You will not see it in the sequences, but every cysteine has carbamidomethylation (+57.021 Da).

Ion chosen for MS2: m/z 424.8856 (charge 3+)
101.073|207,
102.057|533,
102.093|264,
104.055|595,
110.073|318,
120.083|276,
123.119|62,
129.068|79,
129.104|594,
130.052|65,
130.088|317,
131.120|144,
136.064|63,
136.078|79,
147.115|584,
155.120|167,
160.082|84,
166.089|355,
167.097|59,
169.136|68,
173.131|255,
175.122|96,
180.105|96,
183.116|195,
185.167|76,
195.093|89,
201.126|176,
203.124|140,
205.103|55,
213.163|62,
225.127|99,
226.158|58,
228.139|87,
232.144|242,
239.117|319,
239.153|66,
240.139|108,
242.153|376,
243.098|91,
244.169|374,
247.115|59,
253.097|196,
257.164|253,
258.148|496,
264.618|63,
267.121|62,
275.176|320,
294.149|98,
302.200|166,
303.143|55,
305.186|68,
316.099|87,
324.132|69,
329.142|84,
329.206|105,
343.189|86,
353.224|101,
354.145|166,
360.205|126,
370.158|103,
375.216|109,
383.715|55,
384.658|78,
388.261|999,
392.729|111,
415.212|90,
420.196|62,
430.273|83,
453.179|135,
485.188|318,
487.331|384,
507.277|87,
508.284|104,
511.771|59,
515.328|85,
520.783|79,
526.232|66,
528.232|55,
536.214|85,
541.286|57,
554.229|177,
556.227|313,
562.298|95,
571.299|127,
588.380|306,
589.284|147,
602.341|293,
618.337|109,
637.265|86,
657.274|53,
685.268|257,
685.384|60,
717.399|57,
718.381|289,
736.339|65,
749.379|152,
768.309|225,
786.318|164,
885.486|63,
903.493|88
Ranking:
1. MTHDAETVLQK (99%)
Formula: C53H89N15O19S
Precursor mass error: +13.3 ppm
Bonds covered: 10 of 10
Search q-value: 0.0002
Protein match: Serine--tRNA ligase (serS, A0AAW8RA39)
Observed mass: 1271.635 Da
Peak labels: 101.073: immonium Q; 102.057: immonium E; 104.055: immonium M; 110.073: immonium H; 129.104: y1-H2O+; 130.088: y1-NH3+; 147.115: y1+; 205.103: a2+; 243.098: b4++; 244.169: y4++; 257.164: y2-H2O+; 258.148: y2-NH3+; 275.176: y2+; 324.132: int HDA; 354.145: int THD; 370.158: b3+; 384.658: b7-H2O++; 388.261: y3+; 453.179: int HDAE; 485.188: b4+; 487.331: y4+; 511.771: y9-H2O++; 520.783: y9++; 528.232: a5+; 556.227: b5+; 562.298: y10-H2O++; 571.299: y10++; 588.380: y5+; 657.274: a6+; 685.268: b6+; 768.309: b7-H2O+; 786.318: b7+; 885.486: y8-H2O+; 903.493: y8+

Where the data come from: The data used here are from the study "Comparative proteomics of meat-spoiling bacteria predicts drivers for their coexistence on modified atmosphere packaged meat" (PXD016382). Sample conditions: material: bacterial cells; medium: meat simulation medium; time: exponential growth phase. Protease used: trypsin. The fragmentation method was HCD, and the measurements were made on Q Exactive HF-X.